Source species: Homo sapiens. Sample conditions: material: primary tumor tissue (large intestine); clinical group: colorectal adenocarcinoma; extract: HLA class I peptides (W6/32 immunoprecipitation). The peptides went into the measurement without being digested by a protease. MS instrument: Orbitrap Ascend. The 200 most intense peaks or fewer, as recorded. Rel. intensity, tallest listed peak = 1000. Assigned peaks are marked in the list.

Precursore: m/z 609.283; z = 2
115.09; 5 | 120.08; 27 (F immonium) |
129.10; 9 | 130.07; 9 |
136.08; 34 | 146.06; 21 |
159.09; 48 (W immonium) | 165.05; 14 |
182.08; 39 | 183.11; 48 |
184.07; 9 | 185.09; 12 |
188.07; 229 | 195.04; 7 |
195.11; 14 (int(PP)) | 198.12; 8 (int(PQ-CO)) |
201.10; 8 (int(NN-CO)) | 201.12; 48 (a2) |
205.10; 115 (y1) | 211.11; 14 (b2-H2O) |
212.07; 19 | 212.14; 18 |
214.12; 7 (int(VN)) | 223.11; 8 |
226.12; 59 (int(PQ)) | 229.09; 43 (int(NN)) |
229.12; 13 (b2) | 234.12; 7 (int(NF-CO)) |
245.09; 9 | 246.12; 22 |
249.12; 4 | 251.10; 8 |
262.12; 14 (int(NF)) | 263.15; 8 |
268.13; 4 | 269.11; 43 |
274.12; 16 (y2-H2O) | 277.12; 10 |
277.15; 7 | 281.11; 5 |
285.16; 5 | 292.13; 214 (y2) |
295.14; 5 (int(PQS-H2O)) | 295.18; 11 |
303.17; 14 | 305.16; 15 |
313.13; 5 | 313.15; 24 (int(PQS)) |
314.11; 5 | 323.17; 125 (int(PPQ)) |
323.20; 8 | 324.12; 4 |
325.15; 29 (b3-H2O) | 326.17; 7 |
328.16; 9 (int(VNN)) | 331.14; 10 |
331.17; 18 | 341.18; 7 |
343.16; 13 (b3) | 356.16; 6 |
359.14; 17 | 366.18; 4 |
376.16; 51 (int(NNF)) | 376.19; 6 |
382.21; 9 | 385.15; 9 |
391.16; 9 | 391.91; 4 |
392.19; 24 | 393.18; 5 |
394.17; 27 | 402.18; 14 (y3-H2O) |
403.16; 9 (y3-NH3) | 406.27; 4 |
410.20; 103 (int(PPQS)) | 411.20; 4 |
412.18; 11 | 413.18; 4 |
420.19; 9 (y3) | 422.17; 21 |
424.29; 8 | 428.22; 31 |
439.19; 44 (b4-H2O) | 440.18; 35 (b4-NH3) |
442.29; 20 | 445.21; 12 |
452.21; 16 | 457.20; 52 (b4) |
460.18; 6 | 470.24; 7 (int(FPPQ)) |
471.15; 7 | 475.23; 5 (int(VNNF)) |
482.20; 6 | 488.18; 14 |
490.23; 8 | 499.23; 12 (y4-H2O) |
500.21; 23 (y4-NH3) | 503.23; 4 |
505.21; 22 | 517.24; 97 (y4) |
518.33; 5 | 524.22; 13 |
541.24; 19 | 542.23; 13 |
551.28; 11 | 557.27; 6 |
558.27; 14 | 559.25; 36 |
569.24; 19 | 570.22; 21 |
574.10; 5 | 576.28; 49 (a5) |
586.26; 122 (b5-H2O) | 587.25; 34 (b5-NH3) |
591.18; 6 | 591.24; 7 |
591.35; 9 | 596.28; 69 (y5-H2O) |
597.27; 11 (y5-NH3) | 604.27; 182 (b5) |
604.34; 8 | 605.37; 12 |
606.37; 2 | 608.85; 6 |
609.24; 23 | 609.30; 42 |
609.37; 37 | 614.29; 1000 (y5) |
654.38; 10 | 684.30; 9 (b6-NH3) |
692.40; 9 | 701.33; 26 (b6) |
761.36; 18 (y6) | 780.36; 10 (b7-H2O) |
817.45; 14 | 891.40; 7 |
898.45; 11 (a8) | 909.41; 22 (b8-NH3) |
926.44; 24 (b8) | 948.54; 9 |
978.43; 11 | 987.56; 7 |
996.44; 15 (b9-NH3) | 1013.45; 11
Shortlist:
- EVNNFPPQSW (prob. 99%)
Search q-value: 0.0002
From protein: AP-1 complex subunit gamma-1 (AP1G1, O43747)
Taxon: Homo sapiens